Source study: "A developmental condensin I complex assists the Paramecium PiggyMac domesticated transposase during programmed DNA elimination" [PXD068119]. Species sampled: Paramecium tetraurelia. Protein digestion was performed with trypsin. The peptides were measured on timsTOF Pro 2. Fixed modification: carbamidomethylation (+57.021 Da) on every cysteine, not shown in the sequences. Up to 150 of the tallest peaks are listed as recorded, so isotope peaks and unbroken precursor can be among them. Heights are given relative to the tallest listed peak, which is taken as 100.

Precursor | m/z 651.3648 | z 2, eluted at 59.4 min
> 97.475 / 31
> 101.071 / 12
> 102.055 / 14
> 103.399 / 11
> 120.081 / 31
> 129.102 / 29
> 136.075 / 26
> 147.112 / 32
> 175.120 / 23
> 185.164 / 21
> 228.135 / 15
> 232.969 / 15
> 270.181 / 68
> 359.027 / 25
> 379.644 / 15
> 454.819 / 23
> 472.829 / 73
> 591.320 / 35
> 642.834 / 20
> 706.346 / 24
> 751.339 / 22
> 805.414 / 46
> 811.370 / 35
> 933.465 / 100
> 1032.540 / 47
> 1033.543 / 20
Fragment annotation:
175.120,y1 +R
591.320,y5
706.346,y6 +D
805.414,y7 +V
933.465,y8 +Q
1032.540,y9 +V
270.181,b3 +GVI
129.102,a2
101.071,Q immonium
120.081,F immonium
1033.543,y9 iso1
What it could be:
* GVIVQVDATPFR (confidence 0.99)
Mass error: +0.9 ppm; Bond coverage: 6 of 11; Protein: 40S ribosomal protein S8 (GSPATT00000161001, Q6BFN7); Taxon: Paramecium tetraurelia